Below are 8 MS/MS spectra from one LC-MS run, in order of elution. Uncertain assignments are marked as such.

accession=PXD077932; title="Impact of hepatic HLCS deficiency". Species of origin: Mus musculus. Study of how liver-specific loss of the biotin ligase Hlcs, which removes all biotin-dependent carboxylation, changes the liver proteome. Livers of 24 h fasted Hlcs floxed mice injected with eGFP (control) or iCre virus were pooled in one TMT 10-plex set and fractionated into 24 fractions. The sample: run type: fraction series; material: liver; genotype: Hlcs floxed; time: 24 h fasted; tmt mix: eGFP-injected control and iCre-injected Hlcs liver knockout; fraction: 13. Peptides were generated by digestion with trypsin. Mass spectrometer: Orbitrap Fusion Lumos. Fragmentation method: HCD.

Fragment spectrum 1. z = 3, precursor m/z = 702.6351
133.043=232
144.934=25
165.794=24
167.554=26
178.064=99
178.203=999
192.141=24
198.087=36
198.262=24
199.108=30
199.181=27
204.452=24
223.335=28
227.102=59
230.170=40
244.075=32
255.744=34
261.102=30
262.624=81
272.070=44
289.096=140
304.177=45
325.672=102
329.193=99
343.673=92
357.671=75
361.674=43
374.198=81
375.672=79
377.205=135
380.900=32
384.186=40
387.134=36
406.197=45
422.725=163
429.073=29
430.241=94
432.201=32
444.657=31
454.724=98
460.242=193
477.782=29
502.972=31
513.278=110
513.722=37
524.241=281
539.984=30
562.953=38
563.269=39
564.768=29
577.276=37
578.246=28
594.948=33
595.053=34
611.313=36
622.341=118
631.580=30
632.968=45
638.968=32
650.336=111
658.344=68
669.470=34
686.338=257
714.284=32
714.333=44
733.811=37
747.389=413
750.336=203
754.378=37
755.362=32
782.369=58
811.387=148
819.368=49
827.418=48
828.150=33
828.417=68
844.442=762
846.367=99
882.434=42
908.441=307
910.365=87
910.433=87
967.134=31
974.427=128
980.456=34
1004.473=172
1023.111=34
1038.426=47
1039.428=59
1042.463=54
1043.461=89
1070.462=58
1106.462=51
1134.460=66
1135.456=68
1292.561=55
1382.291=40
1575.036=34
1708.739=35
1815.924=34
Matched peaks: 133.04 is immonium C(cam), 230.17 is whole tag, 325.67 is y_6-CH4SO++, 329.19 is y_3, 357.67 is y_6++, 374.20 is y_7-CH4SO++, 406.20 is y_7++, 422.73 is y_8-CH4SO++, 430.24 is y_4, 454.72 is y_8++, 513.28 is y_5-CH4SO, 524.24 is b_2, 577.28 is y_5, 650.34 is y_6-CH4SO, 714.33 is y_6, 747.39 is y_7-CH4SO, 750.34 is b_4, 811.39 is y_7, 844.44 is y_8-CH4SO, 908.44 is y_8, 910.37 is b_5, 1004.47 is y_9-CH4SO, 1038.43 is b_6, 1039.43 is b_6 M+1, 1292.56 is y_11-CH4SO
Candidates:
1) [TMT6plex]-MM[Dioxidation]PEC[Carbamidomethyl]QC[Carbamidomethyl]PPHM[Oxidation]TGPR, probability 50%
2) [TMT6plex]-M[Dioxidation]MPEC[Carbamidomethyl]QC[Carbamidomethyl]PPHM[Oxidation]TGPR, probability 40%

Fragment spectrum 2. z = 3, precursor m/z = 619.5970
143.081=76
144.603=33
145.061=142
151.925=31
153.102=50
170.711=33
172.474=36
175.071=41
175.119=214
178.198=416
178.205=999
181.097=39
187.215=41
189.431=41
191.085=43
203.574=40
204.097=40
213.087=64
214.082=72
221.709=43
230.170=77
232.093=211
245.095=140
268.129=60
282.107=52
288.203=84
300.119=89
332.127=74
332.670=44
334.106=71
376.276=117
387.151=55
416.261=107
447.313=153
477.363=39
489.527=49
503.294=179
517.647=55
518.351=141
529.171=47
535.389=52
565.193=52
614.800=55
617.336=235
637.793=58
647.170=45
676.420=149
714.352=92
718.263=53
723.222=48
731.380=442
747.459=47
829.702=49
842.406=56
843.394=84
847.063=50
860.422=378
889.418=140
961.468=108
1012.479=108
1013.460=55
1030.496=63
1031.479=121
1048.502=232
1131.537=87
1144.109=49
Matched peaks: 144.60 is y_2++, 145.06 is b_2, 175.12 is y_1, 204.10 is a_3, 214.08 is b_3-H2O, 232.09 is b_3, 245.10 is int. PM[Oxidation], 282.11 is int. DSP-H2O, 288.20 is y_2, 300.12 is int. DSP, 332.13 is int. SPM[Oxidation], 334.11 is int. SMD, 416.26 is y_3, 503.29 is y_4, 565.19 is b_6, 617.34 is y_5, 637.79 is y_11-H2O++, 714.35 is y_6-NH3, 731.38 is y_6, 842.41 is y_7-H2O, 843.39 is y_7-NH3, 860.42 is y_7, 961.47 is y_8, 1030.50 is y_9-H2O, 1031.48 is y_9-NH3, 1048.50 is y_9, 1131.54 is y_10-CH4SO
Candidates:
1) SGSMDSPM[Oxidation]STENNSQLR, probability 90%
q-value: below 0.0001

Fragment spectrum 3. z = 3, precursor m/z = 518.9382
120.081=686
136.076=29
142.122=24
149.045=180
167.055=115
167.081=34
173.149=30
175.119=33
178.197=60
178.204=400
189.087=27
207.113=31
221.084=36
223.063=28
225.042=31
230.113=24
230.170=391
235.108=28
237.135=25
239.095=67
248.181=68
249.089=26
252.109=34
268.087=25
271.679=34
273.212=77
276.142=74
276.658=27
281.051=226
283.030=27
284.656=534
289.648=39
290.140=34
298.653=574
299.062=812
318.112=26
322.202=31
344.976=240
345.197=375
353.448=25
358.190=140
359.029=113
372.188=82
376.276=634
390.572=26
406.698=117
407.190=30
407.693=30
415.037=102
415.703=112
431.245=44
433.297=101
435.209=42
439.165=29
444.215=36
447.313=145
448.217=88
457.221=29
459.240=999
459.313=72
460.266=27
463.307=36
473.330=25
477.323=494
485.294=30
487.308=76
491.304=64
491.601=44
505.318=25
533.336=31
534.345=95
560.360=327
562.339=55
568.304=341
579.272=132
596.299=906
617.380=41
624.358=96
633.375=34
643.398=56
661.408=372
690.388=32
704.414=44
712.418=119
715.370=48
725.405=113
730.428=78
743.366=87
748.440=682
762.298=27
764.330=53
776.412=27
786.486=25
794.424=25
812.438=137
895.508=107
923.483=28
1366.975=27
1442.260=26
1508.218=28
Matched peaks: 120.08 is immonium F, 189.09 is int. ST, 207.11 is int. FS-CO, 230.17 is whole tag, 235.11 is int. FS, 249.09 is int. TM[Oxidation], 252.11 is int. NH, 289.65 is b_3-H2O++, 290.14 is b_3-NH3++, 298.65 is b_3++, 345.20 is b_1, 372.19 is b_4++, 376.28 is y_1, 406.70 is b_5-H2O++, 407.19 is b_5-NH3++, 407.69 is b_5-NH3++ M+1, 415.70 is b_5++, 431.25 is a_2, 457.22 is b_6-H2O++, 459.24 is b_2, 459.31 is y_2-H2O, 477.32 is y_2, 560.36 is y_3-CH4SO, 568.30 is a_3, 579.27 is b_3-NH3, 596.30 is b_3, 624.36 is y_3, 661.41 is y_4-CH4SO, 715.37 is a_4, 725.41 is y_4, 743.37 is b_4, 748.44 is y_5-CH4SO, 794.42 is y_5-H2O, 812.44 is y_5, 895.51 is y_6-CH4SO
Candidates:
1) [TMT6plex]-N[Deamidated]NHFSTM[Oxidation]TK[TMT6plex], probability 98%
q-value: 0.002

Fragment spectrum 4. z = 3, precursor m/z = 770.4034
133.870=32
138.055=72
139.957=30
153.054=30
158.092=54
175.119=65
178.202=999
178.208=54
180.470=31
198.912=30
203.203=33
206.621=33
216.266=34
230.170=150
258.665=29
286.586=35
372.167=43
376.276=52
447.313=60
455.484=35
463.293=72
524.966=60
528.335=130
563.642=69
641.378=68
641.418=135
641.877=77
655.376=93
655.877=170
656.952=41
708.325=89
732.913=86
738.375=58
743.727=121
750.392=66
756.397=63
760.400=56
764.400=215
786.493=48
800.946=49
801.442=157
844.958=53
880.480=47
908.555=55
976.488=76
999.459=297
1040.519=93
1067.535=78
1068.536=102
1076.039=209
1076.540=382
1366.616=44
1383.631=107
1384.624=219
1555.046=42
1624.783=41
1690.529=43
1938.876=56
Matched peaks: 158.09 is y_1-NH3, 175.12 is y_1, 230.17 is whole tag, 463.29 is b_7++, 528.34 is b_4, 641.42 is b_5, 655.38 is b_11++, 655.88 is b_11++ M+1, 708.33 is y_8, 764.40 is precursor-NH3+++, 800.95 is b_14++, 801.44 is b_14++ M+1, 908.56 is b_7-NH3, 999.46 is y_11, 1067.54 is b_21++, 1383.63 is y_15, 1384.62 is y_15 M+1
Candidates:
1) [TMT6plex]-GAGLLQRPGTEPGHSAGSSGSR at M+1, probability 85%
2) anything else, probability 15%
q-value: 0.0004

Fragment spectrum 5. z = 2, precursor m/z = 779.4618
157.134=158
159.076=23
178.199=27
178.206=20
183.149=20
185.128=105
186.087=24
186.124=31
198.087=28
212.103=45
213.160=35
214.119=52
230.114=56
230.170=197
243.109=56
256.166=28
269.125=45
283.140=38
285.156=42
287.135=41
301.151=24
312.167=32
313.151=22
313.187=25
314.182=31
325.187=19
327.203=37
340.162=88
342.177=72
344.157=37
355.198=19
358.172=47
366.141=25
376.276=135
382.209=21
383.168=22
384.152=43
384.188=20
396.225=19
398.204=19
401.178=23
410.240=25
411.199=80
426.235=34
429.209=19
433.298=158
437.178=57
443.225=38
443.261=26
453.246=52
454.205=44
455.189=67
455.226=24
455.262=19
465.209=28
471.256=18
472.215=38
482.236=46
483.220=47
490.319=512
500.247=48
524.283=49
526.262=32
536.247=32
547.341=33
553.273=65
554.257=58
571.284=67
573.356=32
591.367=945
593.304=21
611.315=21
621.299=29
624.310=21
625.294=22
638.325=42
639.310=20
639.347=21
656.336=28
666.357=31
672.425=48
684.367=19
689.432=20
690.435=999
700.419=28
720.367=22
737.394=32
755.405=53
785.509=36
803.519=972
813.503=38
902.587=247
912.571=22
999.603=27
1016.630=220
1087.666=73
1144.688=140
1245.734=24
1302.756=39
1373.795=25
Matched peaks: 157.13 is a_2, 159.08 is int. GT, 185.13 is b_2, 186.09 is int. AN, 186.12 is int. NV-CO, 212.10 is int. AGT-H2O, 213.16 is int. VI, 214.12 is int. NV, 230.11 is int. AGT, 230.17 is whole tag, 243.11 is int. GAN, 256.17 is b_3, 285.16 is int. ANV, 287.14 is int. AGTG, 313.19 is b_4, 327.20 is int. NVI, 342.18 is int. GANV, 344.16 is int. TGAN, 376.28 is y_1, 396.23 is b_5-H2O, 433.30 is y_2, 443.26 is a_6, 453.25 is b_6-H2O, 471.26 is b_6, 490.32 is y_3, 524.28 is b_7-H2O, 573.36 is y_4-H2O, 591.37 is y_4, 638.33 is b_8-H2O, 639.31 is b_8-NH3, 656.34 is b_8, 672.43 is y_5-H2O, 690.44 is y_5, 737.39 is b_9-H2O, 755.41 is b_9, 785.51 is y_6-H2O, 803.52 is y_6, 902.59 is y_7, 999.60 is y_8-NH3, 1016.63 is y_8, 1087.67 is y_9, 1144.69 is y_10, 1245.73 is y_11, 1302.76 is y_12, 1373.80 is y_13
Candidates:
1) AIAGTGANVIVTGGK[TMT6plex], probability 99%
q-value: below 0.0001

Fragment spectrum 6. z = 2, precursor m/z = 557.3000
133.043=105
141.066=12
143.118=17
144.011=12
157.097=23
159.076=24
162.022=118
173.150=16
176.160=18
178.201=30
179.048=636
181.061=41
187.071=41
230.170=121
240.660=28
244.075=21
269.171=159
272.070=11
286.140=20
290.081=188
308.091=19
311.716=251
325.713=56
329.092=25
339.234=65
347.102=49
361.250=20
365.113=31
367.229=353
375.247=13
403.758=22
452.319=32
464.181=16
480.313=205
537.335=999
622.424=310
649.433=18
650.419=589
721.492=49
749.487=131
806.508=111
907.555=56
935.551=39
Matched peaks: 133.04 is immonium C(cam), 157.10 is int. VG, 159.08 is int. GE-CO, 179.05 is y_1, 187.07 is int. GE, 230.17 is whole tag, 286.14 is int. VGE, 290.08 is y_2-H2O, 308.09 is y_2, 325.71 is b_4++, 339.23 is a_1, 347.10 is y_3-H2O, 365.11 is y_3, 367.23 is b_1, 375.25 is b_5++, 403.76 is b_6++, 452.32 is a_2, 464.18 is y_4, 480.31 is b_2, 537.34 is b_3, 622.42 is a_4, 650.42 is b_4, 721.49 is a_5, 749.49 is b_5, 806.51 is b_6, 907.56 is a_7, 935.55 is b_7
Candidates:
1) [TMT6plex]-HLGIVGEC[Carbamidomethyl], probability 99%
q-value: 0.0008; Peptide ends: one end was not made by the enzyme

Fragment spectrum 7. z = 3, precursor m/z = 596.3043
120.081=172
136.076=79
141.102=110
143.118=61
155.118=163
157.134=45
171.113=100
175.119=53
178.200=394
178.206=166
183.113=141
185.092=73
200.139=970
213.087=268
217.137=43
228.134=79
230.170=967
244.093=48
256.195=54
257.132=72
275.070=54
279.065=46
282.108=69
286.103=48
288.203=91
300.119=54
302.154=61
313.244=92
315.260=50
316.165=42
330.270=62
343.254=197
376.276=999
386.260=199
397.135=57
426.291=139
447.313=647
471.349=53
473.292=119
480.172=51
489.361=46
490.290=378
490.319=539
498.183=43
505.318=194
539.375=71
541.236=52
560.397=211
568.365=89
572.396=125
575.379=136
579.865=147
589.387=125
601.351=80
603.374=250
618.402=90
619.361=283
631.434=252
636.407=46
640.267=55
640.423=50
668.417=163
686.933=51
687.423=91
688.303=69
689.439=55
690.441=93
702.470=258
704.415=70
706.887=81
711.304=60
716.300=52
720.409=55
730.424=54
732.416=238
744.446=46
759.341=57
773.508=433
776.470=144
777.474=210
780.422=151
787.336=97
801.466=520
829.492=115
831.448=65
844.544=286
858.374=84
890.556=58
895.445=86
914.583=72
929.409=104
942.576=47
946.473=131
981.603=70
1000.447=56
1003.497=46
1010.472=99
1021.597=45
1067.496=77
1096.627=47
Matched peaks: 230.17 is whole tag, 315.26 is a_1, 343.25 is b_1, 376.28 is y_1, 426.29 is b_2-CH4SO, 473.29 is y_2-NH3, 490.29 is b_2, 490.32 is y_2, 539.38 is b_3-CH4SO, 575.38 is a_3, 601.35 is y_3-H2O, 603.37 is b_3, 619.36 is y_3, 668.42 is b_4-CH4SO, 720.41 is y_4, 732.42 is b_4, 831.45 is b_5-CH4SO, 895.45 is b_5, 946.47 is b_6-CH4SO, 1003.50 is b_7-CH4SO, 1010.47 is b_6, 1067.50 is b_7
Candidates:
1) [TMT6plex]-LM[Oxidation]IEM[Dioxidation]DGTENK[TMT6plex], probability 90%
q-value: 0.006

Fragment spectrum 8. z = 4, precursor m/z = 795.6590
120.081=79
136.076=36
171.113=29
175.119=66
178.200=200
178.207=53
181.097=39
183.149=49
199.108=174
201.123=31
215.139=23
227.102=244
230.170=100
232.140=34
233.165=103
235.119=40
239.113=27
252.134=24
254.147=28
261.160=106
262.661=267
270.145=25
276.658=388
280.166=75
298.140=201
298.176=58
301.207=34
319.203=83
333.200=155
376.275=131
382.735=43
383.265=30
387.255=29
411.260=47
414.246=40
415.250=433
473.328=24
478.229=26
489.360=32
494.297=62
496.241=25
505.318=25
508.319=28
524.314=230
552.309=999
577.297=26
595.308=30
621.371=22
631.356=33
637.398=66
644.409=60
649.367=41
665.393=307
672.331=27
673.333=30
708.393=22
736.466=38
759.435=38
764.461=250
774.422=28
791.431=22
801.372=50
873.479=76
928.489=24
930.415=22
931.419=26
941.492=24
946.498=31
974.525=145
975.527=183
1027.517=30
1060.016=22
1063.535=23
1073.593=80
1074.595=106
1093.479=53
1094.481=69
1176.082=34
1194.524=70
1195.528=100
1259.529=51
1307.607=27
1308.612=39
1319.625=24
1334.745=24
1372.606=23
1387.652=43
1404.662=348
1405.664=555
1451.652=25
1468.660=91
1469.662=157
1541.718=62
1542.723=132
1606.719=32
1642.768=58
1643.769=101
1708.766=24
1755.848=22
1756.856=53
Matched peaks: 136.08 is immonium Y, 175.12 is y_1, 230.17 is whole tag, 232.14 is y_2, 252.13 is int. APT-H2O, 270.15 is int. APT, 276.66 is b_3++, 280.17 is int. PTV-H2O, 298.14 is int. PEA, 298.18 is int. PTV, 301.21 is b_1, 333.20 is b_4++, 382.74 is b_5++, 387.26 is a_2, 411.26 is int. PTVL, 414.25 is y_4-CH4SO, 415.25 is b_2, 496.24 is int. PEAPT, 524.31 is a_3, 552.31 is b_3, 595.31 is int. PEAPTV, 637.40 is a_4, 649.37 is int. PTVLTH, 665.39 is b_4, 672.33 is y_6-CH4SO, 673.33 is y_6-CH4SO M+1, 736.47 is a_5, 764.46 is b_5, 801.37 is y_7-CH4SO, 930.42 is y_8-CH4SO, 931.42 is y_8-CH4SO M+1, 1093.48 is y_9-CH4SO, 1094.48 is y_9-CH4SO M+1, 1194.52 is y_10-CH4SO, 1195.53 is y_10-CH4SO M+1, 1307.61 is y_11-CH4SO, 1308.61 is y_11-CH4SO M+1, 1404.66 is y_12-CH4SO, 1405.66 is y_12-CH4SO M+1, 1468.66 is y_12, 1469.66 is y_12 M+1, 1541.72 is y_13-CH4SO, 1542.72 is y_13-CH4SO M+1, 1642.77 is y_14-CH4SO, 1643.77 is y_14-CH4SO M+1, 1755.85 is y_15-CH4SO, 1756.86 is y_15-CH4SO M+1
Candidates:
1) [TMT6plex]-ANHLVPEAPTVLTHPLTYEEEEM[Oxidation]VGR at M+2, probability 90%
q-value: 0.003